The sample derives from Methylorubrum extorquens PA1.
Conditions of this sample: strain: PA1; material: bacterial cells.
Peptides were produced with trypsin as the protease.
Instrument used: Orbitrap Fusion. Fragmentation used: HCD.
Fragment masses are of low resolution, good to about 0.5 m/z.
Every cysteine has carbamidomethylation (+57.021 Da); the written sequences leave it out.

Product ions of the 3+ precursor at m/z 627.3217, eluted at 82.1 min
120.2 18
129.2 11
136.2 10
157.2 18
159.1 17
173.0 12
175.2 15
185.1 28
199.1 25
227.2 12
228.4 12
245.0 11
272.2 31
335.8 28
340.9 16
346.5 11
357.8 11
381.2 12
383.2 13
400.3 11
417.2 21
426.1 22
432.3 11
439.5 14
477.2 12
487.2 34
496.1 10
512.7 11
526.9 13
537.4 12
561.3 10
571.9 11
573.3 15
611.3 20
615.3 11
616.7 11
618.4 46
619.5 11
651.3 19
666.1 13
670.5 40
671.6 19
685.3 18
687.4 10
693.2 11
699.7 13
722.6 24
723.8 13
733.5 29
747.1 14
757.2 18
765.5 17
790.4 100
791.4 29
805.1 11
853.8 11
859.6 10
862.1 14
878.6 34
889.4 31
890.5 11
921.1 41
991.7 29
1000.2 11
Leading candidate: APQAGWPGLLVGDMSQPR (99%)
Modifications: none
Chemical formula: C83H130N24O24S
Theoretical neutral mass: 1878.9411 Da
Precursor error: +1.2 ppm
Bond coverage: 12 of 17
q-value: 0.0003
Peaks accounted for: 157.2 -> y1-H2O, 159.1 -> Imm-W, 175.2 -> y1, 272.2 -> y2, 400.3 -> y3, 487.2 -> y4, 611.3 -> b6, 618.4 -> y5, 619.5 -> y5 13C, 733.5 -> y6, 757.2 -> y14^2, 765.5 -> b8, 790.4 -> y7, 791.4 -> y7 13C, 805.1 -> b16^2, 853.8 -> b17^2, 878.6 -> b9, 889.4 -> y8, 890.5 -> y8 13C, 991.7 -> b10